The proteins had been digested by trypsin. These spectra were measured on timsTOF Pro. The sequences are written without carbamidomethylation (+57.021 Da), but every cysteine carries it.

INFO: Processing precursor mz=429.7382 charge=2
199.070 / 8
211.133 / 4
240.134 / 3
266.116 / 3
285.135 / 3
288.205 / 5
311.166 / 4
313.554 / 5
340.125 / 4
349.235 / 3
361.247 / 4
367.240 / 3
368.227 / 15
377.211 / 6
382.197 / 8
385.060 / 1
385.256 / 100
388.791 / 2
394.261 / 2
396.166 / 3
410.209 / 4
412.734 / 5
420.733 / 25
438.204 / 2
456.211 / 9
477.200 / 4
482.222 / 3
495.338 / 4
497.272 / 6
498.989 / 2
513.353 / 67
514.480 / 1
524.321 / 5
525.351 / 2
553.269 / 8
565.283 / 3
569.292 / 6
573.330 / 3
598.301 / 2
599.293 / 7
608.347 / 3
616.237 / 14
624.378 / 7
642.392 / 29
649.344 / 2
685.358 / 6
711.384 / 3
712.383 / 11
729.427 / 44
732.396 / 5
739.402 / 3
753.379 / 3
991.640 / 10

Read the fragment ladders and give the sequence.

Precursor record: m/z 429.7382 | charge 2+ | neutral mass 857.462 Da.

y-ion ladder, read starting at the C-terminus, from H2O plus a proton (19.018):
y2 288.205: +269.187 = perhaps L/I + R (order unknown)
y3 385.256: +97.051 = P
y4 513.353: +128.097 = K
y5 642.392: +129.039 = E
y6 729.427: +87.035 = S
Step from the final y ion to the whole peptide (MH+): 129.04 = E

So far the sequence reads ESEKP[269.187 Da], with masses in place of the unread parts.

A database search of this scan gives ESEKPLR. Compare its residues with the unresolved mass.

LR weighs 269.185, for the gap of 269.187.
Its calculated mass is 857.461 Da, and the precursor gives 857.462.

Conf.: 0.99
Interpreted peaks: y2 (288.205), y3 (385.256), y4 (513.353), y5 (642.392), y6 (729.427), y3-NH3 (368.227), y4-H2O (495.338), y5-H2O (624.378), b2-H2O (199.070), b4-H2O (456.211), b5-H2O (553.269), p-H2O^2+ (420.733)